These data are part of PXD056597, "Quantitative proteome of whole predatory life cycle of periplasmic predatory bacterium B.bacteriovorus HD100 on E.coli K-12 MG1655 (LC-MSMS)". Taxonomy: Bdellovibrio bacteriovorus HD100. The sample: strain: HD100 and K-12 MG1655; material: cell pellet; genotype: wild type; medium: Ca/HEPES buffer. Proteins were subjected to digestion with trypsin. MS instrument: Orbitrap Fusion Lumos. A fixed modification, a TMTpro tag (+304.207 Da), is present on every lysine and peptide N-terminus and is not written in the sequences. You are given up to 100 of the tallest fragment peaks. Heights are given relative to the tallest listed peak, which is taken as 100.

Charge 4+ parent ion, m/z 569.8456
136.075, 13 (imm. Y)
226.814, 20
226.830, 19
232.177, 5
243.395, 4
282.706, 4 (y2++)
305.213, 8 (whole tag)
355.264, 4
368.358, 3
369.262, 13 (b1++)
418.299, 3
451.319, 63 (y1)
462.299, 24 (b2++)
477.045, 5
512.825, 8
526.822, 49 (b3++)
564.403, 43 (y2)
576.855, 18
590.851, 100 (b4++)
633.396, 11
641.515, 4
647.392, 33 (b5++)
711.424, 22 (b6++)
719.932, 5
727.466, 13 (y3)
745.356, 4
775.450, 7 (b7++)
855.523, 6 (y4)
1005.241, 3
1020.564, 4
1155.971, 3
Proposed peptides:
1. KWEQIQQYLK	99%
PTMs: only the fixed ones; Elemental formula: C88[13C]21H173N19[15N]6O26; Error: +1.0 ppm; Share of listed intensity explained: 76%; Bond coverage: 9 of 9; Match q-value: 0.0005; Protein: Uncharacterized protein (Bd2223, Q6ML03); Species: Bdellovibrio bacteriovorus; Observed mass: 2275.353 Da